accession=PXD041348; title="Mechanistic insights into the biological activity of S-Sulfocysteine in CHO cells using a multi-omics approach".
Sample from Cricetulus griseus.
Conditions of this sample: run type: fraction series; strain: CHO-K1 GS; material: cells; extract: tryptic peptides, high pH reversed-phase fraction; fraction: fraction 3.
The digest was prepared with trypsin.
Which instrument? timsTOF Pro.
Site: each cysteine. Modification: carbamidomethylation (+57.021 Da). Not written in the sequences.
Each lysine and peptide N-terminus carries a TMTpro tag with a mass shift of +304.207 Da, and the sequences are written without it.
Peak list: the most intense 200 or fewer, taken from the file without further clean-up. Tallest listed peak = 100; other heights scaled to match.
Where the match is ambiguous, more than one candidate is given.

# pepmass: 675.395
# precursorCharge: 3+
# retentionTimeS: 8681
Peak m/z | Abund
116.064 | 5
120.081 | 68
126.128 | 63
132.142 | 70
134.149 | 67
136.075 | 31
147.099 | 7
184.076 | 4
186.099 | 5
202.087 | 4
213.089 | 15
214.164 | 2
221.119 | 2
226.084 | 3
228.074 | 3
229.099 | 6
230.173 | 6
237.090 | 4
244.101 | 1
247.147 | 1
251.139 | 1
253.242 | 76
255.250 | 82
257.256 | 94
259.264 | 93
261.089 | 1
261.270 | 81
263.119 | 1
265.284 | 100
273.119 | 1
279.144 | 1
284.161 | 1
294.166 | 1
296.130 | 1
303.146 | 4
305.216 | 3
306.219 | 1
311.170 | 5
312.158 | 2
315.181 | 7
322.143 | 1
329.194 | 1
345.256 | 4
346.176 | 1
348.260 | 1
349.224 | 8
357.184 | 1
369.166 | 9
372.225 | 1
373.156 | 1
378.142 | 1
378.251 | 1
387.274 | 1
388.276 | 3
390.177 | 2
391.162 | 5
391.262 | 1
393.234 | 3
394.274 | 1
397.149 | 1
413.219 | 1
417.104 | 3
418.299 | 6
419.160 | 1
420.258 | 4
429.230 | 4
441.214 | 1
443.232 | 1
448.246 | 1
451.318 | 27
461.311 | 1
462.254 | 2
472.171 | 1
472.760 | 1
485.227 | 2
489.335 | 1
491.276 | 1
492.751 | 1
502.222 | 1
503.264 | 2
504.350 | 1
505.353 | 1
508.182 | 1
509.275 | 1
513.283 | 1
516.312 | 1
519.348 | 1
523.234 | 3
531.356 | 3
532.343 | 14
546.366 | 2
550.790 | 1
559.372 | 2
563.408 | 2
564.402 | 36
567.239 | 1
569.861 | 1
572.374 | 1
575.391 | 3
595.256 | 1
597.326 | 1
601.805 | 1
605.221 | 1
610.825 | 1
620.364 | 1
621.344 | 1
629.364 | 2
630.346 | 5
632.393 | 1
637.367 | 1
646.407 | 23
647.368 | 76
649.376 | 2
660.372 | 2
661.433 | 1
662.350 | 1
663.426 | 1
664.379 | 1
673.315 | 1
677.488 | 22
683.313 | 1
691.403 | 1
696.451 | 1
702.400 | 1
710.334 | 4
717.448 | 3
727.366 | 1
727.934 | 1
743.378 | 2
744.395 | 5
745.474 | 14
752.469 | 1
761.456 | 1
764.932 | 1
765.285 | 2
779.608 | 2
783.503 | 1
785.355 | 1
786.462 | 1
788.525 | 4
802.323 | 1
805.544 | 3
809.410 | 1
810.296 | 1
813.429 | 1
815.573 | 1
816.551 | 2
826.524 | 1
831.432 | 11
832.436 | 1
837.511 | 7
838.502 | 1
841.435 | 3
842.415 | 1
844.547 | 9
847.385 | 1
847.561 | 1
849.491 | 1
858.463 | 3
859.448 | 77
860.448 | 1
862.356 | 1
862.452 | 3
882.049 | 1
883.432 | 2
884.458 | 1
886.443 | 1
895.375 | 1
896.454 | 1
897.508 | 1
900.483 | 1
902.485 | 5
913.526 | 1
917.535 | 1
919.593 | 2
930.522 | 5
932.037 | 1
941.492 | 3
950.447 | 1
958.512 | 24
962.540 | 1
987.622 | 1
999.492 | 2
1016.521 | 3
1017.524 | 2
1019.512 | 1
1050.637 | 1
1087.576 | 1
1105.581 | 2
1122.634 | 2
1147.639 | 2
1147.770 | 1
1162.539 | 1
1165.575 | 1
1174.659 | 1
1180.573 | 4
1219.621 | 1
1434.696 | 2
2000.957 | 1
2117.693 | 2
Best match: NLDPDVFNQIIK (firm)
Modified residues: only the fixed ones
Molecular formula: C80[13C]14H152N18[15N]4O26
Calculated mass: 2023.1599 Da
Share of listed intensity explained: 39%
Bonds covered: 9 of 11
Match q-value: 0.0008
Precursor neutral mass: 2023.163 Da
Residues the ladder does not order: N1-L2, P4-D5
Fragment assignments:
F immonium	120.08
reporter ion	126.13
reporter ion	132.14
reporter ion	134.15
tag ion	305.22
tag ion isotope	306.22
internal FNQ	390.18
a(1)	391.26
y(1)	451.32
a(2)	504.35
a(2) isotope	505.35
b(2)	532.34
y(2)	564.40
b(3)-H2O	629.36
b(3)-NH3	630.35
b(3)	647.37
y(3)	677.49
y(4)-NH3	788.53
y(4)	805.54
b(5)-H2O	841.44
b(5)-NH3	842.42
b(5)	859.45
b(5) isotope	860.45
y(5)	919.59
a(6)	930.52
b(6)-NH3	941.49
b(6)	958.51
b(7)-H2O	1087.58
b(7)	1105.58
b(8)	1219.62